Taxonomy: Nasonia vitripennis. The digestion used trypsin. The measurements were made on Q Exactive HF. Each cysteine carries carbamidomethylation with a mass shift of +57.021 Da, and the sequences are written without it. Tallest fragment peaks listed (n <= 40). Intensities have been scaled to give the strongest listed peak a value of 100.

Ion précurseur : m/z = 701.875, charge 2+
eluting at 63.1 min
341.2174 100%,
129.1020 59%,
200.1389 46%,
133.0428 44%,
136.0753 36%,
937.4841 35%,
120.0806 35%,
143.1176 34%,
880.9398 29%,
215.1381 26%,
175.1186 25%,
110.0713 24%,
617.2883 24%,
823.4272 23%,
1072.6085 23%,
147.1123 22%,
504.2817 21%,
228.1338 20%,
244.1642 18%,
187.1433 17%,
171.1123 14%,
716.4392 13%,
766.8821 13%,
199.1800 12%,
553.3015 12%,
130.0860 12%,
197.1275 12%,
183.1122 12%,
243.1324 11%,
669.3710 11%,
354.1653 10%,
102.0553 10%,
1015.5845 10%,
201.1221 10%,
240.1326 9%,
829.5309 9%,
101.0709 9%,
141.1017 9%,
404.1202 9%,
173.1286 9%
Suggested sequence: GLCGGEIVIYPPK
Certainty: 0.99
Next best: nothing close
Mods: only the fixed ones
Chemical formula: C64H103N15O18S
Bond coverage: 9 of 12
Observed mass: 1401.735 Da
Annotation:
| m/z | ion |
|---|---|
| 147.1123 | y1 |
| 244.1642 | y2 |
| 341.2174 | y3 |
| 504.2817 | y4 |
| 716.4392 | y6 |
| 829.5309 | y7 |
| 1015.5845 | y9 |
| 1072.6085 | y10 |
| 171.1123 | b2 |
| 129.1020 | y1-H2O |
| 130.0860 | y1-NH3 |
| 143.1176 | a2 |
| 404.1202 | internal CGGE |
| 102.0553 | immonium E |
| 133.0428 | immonium C(cam) |
| 136.0753 | immonium Y |